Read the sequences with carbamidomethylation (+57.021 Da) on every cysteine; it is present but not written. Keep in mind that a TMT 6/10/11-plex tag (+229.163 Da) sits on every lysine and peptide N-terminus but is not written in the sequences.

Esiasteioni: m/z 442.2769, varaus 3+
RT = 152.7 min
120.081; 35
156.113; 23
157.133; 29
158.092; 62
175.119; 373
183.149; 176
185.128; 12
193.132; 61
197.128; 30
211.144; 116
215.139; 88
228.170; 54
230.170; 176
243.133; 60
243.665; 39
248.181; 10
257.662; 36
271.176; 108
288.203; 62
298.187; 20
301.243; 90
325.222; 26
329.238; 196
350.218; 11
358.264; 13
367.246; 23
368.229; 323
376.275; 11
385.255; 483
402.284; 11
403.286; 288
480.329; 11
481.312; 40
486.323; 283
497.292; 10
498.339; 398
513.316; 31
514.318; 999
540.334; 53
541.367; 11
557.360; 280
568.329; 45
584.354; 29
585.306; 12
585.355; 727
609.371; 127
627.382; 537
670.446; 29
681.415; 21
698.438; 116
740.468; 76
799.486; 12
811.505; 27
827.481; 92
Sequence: VGQALELPLR
Confidence: almost certain
Mass error: +0.9 ppm; Explained intensity: 90%; Cleavages seen: 8 of 9; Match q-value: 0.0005; Protein: Nuclear pore membrane glycoprotein 210 (NUP210, Q8TEM1); Species: Homo sapiens; Precursor neutral mass: 1323.809 Da; Order taken from the database: G2-Q3
Annotation: 157.133 (int(AL-CO)); 158.092 (y1-NH3); 175.119 (y1); 183.149 (int(LP-CO)); 185.128 (int(AL)); 193.132 (y3++); 211.144 (int(LP)); 215.139 (int(LE-CO)); 230.170 (cleaved tag); 243.133 (int(LE)); 271.176 (y2-NH3); 288.203 (y2); 301.243 (a1); 329.238 (b1); 358.264 (a2); 367.246 (y3-H2O); 368.229 (y3-NH3); 385.255 (y3); 480.329 (y4-H2O); 481.312 (y4-NH3); 486.323 (a3); 497.292 (b3-NH3); 498.339 (y4); 514.318 (b3); 557.360 (a4); 568.329 (b4-NH3); 585.355 (b4); 609.371 (y5-H2O); 627.382 (y5); 670.446 (a5); 681.415 (b5-NH3); 698.438 (b5); 740.468 (y6); 799.486 (a6); 811.505 (y7); 827.481 (b6)

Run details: Taxon: Homo sapiens. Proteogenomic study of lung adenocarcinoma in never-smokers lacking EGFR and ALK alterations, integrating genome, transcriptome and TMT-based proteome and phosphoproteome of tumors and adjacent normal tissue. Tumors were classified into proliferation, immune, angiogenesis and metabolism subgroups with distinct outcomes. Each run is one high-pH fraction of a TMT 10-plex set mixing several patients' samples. Conditions of this sample: material: lung tissue; clinical group: never-smoker lung adenocarcinoma without EGFR or ALK alteration; extract: tryptic peptides, high-pH reversed-phase fraction, global proteome; fraction: 7. Digestion enzyme: trypsin. The instrument in this experiment was Q Exactive; ions were fragmented by HCD.